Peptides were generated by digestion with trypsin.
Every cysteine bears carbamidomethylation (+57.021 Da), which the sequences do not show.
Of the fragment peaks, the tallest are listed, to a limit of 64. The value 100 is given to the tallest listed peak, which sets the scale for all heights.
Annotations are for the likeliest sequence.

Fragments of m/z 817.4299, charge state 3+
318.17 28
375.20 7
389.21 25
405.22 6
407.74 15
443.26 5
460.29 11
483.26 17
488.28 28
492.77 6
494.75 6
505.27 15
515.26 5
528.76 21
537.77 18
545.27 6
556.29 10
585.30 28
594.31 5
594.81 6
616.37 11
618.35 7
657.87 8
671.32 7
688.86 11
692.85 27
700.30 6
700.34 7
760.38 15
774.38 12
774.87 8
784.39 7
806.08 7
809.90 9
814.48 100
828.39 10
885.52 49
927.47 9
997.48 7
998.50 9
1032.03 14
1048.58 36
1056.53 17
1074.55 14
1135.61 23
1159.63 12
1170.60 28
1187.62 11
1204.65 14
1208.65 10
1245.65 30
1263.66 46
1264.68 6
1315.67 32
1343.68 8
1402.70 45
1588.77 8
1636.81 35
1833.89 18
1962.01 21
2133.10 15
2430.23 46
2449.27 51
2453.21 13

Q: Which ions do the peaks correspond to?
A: 814.48: y7+, 885.52: y8+, 1263.66: y11+, 1402.70: b13+, 1048.58: y9+, 1636.81: b15+, 1315.67: b12+, 1245.65: y11-H2O+, 488.28: b5+, 585.30: b11-H2O++, 1170.60: b11-NH3+, 318.17: b3+, 692.85: b13-H2O++, 389.21: b4+, 1135.61: y10+, 528.76: b10-H2O++, 537.77: b10++, 1056.53: b10-H2O+, 505.27: y4+, 407.74: y7++, 2133.10: y19+, 1074.55: b10+, 774.38: b14-H2O++, 616.37: b6+, 1187.62: b11+, 460.29: a5+, 809.90: b15-H2O++, 774.87: b14-NH3++, 618.35: y5+, 594.81: b11++ isotope, 700.30: internal PNCSIQ, 1264.68: y11+ isotope, 443.26: y8++, 594.31: b11++

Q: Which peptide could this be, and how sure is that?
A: GFIAVKPNCSIQSYAPVLTAWK
Assignment confidence: 99%

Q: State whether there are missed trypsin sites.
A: Missed sites: 0.

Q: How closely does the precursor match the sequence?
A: Taking 817.4349 as the calculated m/z, the error equals -6.1 ppm.

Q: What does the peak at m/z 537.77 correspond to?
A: The peak at m/z 537.77 is assigned to b10++, which represents the first 10 residues (GFIAVKPNCS), charge 2+.